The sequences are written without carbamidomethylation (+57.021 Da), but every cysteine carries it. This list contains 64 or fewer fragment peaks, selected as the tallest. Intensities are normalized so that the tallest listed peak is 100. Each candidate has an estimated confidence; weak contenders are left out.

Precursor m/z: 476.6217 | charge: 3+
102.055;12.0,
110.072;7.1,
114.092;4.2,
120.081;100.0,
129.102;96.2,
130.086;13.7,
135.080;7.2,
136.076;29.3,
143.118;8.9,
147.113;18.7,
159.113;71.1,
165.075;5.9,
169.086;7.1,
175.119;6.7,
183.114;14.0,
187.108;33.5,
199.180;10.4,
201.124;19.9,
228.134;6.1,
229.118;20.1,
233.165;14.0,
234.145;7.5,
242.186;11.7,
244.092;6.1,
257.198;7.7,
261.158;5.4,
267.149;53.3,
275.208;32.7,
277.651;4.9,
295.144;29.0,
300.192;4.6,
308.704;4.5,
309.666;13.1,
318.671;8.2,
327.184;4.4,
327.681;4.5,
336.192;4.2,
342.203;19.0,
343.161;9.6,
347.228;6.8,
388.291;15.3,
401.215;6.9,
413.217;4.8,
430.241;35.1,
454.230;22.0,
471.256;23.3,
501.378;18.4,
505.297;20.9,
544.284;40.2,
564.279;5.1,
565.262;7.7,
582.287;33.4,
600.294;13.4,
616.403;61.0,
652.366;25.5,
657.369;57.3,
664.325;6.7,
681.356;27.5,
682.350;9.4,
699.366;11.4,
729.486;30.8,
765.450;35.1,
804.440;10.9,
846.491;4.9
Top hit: EVKDQVIDLIKK
Confidence in the match: almost certain, 99%
Precursor mass error: +2.6 ppm | Protein: Trans-2-enoyl-CoA reductase [NADH] (fabV, B0MCC2) | Position in protein: 116-127 | Neutral mass: 1426.843 Da
Annotated peaks: 102.055 is a1, 129.102 is y1-H2O, 130.086 is y1-NH3, 147.113 is y1, 201.124 is a2, 229.118 is b2, 257.198 is y2-H2O, 275.208 is y2, 300.192 is y5-NH3++, 308.704 is y5++, 342.203 is IDL internal, 343.161 is DQV internal, 388.291 is y3, 454.230 is b4-H2O, 471.256 is VKDQ internal, 501.378 is y4, 582.287 is b5-H2O, 600.294 is b5, 616.403 is y5, 681.356 is b6-H2O, 699.366 is b6, 729.486 is y6
Probably mixed in: FFINPTGR, charge 2, m/z 476.26; its peaks: 175.119 is y1, 295.144 is b2, 430.241 is y4, 544.284 is y5, 657.369 is y6, 804.440 is y7

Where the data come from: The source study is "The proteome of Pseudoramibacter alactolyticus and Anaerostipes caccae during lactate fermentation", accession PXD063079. The study's record names Anaerostipes caccae and Pseudoramibacter alactolyticus. Experimental condition: material: cells; time: mid-exponential phase. The enzyme used for digestion was trypsin. Fragmentation by HCD; spectra measured on Q Exactive.